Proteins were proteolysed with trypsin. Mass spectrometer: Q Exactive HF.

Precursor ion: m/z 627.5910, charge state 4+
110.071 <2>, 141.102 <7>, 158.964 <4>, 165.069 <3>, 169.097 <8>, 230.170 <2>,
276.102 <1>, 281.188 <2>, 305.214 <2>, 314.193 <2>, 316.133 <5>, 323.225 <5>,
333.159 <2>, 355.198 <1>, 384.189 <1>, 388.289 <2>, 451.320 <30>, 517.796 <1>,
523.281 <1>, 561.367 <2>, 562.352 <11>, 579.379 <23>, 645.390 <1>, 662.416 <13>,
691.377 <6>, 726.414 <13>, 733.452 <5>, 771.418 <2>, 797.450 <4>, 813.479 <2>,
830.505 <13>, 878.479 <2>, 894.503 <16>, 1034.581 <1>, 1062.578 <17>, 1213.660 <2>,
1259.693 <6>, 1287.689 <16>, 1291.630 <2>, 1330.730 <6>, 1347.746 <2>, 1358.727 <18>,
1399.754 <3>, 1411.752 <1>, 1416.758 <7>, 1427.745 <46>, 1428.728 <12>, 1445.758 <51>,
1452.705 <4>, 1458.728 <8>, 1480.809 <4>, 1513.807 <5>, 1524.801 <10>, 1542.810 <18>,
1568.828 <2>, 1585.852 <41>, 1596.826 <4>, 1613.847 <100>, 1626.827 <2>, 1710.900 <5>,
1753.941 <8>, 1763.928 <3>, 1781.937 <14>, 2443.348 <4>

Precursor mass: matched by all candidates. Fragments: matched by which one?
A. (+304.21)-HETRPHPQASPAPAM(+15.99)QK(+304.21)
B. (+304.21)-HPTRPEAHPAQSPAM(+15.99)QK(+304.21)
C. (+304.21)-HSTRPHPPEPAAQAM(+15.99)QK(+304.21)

Answer: A
The number of matched b and y ions is 13 for A, 8 for B and 6 for C.

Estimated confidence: firm
What each peak is: 110.07 [Imm-H]; 141.10 [int. PA-28]; 169.10 [int. PA]; 276.10 [int. M(+15.99)Q]; 305.21 [whole tag]; 316.13 [int. PAM(+15.99)]; 355.20 [y3-17^2+]; 384.19 [int. PQAS]; 451.32 [y1]; 523.28 [b6-17^2+]; 561.37 [y2-18]; 562.35 [y2-17]; 579.38 [y2]; 662.42 [y3-64]; 726.41 [y3]; 733.45 [y4-64]; 797.45 [y4]; 830.51 [y5-64]; 894.50 [y5]; 1034.58 [a6]; 1062.58 [b6]; 1259.69 [a8]; 1287.69 [b8]; 1330.73 [a9]; 1358.73 [b9]; 1427.75 [b10-18]; 1428.73 [b10-17]; 1445.76 [b10]; 1524.80 [b11-18]; 1542.81 [b11]; 1585.85 [a12]; 1596.83 [b12-17]; 1613.85 [b12]; 1710.90 [b13]; 1753.94 [a14]; 1763.93 [b14-18]; 1781.94 [b14]